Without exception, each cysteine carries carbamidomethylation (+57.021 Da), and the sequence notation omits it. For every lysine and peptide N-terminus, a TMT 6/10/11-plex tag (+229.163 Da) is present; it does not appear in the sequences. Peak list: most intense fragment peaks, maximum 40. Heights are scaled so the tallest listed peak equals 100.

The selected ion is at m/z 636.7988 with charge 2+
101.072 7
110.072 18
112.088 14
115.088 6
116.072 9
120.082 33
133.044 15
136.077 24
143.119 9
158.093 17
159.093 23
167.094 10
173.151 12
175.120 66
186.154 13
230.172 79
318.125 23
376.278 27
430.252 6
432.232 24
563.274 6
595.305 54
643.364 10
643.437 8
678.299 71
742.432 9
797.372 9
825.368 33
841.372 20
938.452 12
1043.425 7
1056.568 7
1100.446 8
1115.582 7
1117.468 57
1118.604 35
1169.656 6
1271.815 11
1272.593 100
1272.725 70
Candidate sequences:
#1 SDMDFLCR [confident]
Mods: only the fixed ones
Elemental formula: C50[13C]4H86N13[15N]O17S2
Precursor error: -0.9 ppm
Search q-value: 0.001
Protein match: 2-isopropylmalate synthase (leuA, Q0KCT8)
Location: 146-153
Protein's organism: Cupriavidus necator
Stretches of unproven order: S1-D2
Assignments:
101.072 7 ?
110.072 18 ?
112.088 14 imm. R-NH3
115.088 6 ?
116.072 9 ?
120.082 33 imm. F
133.044 15 imm. C(cam)
136.077 24 ?
143.119 9 ?
158.093 17 y1-NH3
159.093 23 ?
167.094 10 ?
173.151 12 ?
175.120 66 y1
186.154 13 ?
230.172 79 intact tag
318.125 23 y2-NH3
376.278 27 ?
430.252 6 ?
432.232 24 b2
563.274 6 b3
595.305 54 y4
643.364 10 ?
643.437 8 ?
678.299 71 b4
742.432 9 ?
797.372 9 a5
825.368 33 b5
841.372 20 y6
938.452 12 b6
1043.425 7 ?
1056.568 7 ?
1100.446 8 ?
1115.582 7 ?
1117.468 57 ?
1118.604 35 ?
1169.656 6 ?
1271.815 11 ?
1272.593 100 parent
1272.725 70 ?

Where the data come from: The sample material stems from Cupriavidus necator H16. Conditions of this sample: strain: H16; material: cells. Enzyme used for proteolysis: trypsin. The instrument was Q Exactive. Where isotope peaks gave a fragment's charge, it was converted to its singly charged m/z.